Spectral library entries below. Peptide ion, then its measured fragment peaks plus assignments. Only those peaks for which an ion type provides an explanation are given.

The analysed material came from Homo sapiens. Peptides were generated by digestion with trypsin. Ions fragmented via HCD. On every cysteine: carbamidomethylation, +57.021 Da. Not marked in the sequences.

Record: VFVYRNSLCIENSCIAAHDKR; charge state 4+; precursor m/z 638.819
219.149 [999] (a2), 246.127 [304] (internal-LC-CO), 247.145 [485] (b2), 253.093 [85] (internal-HD), 274.125 [122] (internal-LC)
303.214 [959] (y2), 418.241 [139] (y3), 529.266 [104] (y9++), 555.298 [240] (y4), 626.338 [360] (y5)
641.805 [83] (y11-H2O++), 650.807 [140] (y11++), 697.376 [702] (y6), 707.351 [119] (y12++), 769.377 [135] (y19+++)
787.369 [91] (y13++), 810.459 [312] (y7), 866.452 [155] (b7), 970.490 [215] (y8), 979.534 [141] (b8)
1040.496 [110] (y9-NH3), 1057.521 [192] (y9), 1171.563 [181] (y10), 1300.606 [129] (y11)
Confidence: 0.99

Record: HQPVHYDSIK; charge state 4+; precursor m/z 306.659
110.072 [548] (imm(H)), 129.103 [322] (y1-H2O), 130.087 [999] (y1-NH3), 136.076 [338] (imm(Y)), 147.113 [810] (y1)
249.098 [260] (b2-NH3), 260.197 [365] (y2), 266.125 [436] (b2), 300.156 [235] (b5++), 301.130 [114] (internal-HY)
320.172 [133] (y8+++), 347.229 [164] (y3), 372.685 [178] (b6-H2O++), 381.692 [345] (b6++), 416.157 [103] (internal-HYD)
431.230 [126] (y7++), 439.202 [575] (b7++), 462.250 [176] (b4), 473.713 [231] (b8-H2O++), 482.721 [392] (b8++)
599.308 [109] (b5), 612.279 [105] (internal-PVHYD), 625.317 [97] (y5), 699.312 [71] (internal-PVHYDS)
Confidence: 0.99